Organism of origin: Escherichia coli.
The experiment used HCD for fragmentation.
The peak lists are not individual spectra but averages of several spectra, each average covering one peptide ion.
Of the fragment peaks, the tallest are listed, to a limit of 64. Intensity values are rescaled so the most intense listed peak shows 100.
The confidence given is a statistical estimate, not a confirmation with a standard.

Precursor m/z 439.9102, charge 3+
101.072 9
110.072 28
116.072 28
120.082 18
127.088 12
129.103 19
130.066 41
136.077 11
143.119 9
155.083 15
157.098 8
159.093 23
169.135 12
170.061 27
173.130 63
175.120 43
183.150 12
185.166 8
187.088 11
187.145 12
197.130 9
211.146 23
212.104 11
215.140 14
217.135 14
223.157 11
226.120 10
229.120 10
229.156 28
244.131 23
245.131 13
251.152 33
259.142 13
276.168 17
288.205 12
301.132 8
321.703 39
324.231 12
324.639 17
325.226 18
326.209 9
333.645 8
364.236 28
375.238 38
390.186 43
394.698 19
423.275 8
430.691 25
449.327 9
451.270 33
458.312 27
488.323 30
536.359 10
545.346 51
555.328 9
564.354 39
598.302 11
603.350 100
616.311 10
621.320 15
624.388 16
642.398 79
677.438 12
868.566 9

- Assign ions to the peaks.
  y1 +R (175.120); y2 +T (276.168); y3 +V (375.238); y4 +I (488.323); y5 +D (603.350); b2 +LT (215.140); b5 +WNT (616.311); y2-17 (259.142); b2-18 (197.130); b5-18 (598.302); a2 (187.145); imm. W (159.093)

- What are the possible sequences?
  LTWNTVDIVTR
P(correct): 0.99
Other candidates: none found

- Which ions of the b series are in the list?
  b2 and b5.

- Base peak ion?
  m/z: 603.350 | Ion: y5 | Description: the last 5 residues (DIVTR), charge 1+